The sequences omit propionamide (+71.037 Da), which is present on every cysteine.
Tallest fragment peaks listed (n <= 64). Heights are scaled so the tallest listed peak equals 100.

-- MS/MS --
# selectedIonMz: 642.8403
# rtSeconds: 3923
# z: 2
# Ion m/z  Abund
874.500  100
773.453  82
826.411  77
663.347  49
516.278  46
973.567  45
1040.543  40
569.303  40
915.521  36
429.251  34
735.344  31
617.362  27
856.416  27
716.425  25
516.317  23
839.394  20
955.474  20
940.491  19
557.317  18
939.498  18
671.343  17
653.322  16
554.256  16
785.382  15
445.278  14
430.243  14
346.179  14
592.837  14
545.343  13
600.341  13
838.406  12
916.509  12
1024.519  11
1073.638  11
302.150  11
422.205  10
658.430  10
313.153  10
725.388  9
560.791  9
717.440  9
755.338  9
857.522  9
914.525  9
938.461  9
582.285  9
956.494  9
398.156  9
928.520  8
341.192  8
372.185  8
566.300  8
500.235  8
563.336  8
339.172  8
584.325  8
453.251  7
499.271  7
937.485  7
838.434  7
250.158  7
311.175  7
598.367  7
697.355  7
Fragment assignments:
mz,ion
429.251,y4
516.278,y5
663.347,y6
826.411,y7
939.498,y8
1040.543,y9
569.303,y10++
346.179,b3
856.416,b7
1024.519,b9
560.791,y10-NH3++
838.406,b7-H2O
Potential peptides:
1. FPTIYFSPANK | secure
Mods: none
Elemental formula: C63H89N13O16
Calculated monoisotopic mass: 1283.6550 Da
Precursor mass error: +8.6 ppm
Bond coverage: 8 of 10
Organism: Homo sapiens
Order not shown by the fragments: P8-A9, N10-K11

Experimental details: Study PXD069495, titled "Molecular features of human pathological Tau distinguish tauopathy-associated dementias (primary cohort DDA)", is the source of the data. The sample derives from Homo sapiens. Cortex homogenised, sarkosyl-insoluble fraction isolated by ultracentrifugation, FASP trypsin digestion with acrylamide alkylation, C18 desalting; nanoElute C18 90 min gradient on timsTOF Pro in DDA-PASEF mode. Recorded for this sample: material: cerebral cortex; clinical group: Alzheimer disease; extract: sarkosyl-insoluble fraction. Protein cleavage by trypsin. MS/MS acquired on timsTOF Pro.